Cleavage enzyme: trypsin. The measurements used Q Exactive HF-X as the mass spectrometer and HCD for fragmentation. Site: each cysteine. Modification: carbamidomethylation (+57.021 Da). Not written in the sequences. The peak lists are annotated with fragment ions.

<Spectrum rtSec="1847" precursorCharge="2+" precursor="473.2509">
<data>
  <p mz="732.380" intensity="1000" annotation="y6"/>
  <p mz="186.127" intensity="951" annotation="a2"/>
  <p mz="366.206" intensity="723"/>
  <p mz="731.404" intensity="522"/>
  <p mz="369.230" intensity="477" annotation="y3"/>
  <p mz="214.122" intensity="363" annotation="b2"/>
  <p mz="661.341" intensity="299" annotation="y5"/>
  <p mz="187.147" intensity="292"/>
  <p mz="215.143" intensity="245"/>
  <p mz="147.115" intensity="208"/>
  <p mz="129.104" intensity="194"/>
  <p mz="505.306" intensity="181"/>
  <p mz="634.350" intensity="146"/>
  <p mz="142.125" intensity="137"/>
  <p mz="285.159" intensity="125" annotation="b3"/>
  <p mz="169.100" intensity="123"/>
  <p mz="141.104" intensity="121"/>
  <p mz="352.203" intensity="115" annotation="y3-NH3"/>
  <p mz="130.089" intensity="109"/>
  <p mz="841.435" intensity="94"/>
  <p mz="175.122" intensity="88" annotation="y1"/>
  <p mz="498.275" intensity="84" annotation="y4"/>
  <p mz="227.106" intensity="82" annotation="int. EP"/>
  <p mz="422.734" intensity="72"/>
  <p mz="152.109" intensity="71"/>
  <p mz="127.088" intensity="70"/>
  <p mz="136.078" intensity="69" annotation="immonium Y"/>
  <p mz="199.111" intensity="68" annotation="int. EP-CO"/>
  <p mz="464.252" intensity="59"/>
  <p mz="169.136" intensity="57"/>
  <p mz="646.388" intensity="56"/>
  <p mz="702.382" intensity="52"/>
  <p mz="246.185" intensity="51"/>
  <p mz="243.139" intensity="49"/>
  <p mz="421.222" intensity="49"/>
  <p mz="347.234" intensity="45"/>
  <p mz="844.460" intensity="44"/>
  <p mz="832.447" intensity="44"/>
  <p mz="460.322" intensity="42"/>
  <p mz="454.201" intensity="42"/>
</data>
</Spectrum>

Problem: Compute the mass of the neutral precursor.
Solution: 944.487 Da, from (m/z − 1.00728) × 2.

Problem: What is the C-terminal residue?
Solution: Arginine, symbol R.

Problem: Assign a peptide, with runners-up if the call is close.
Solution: NVAYEPPR
Confidence: confident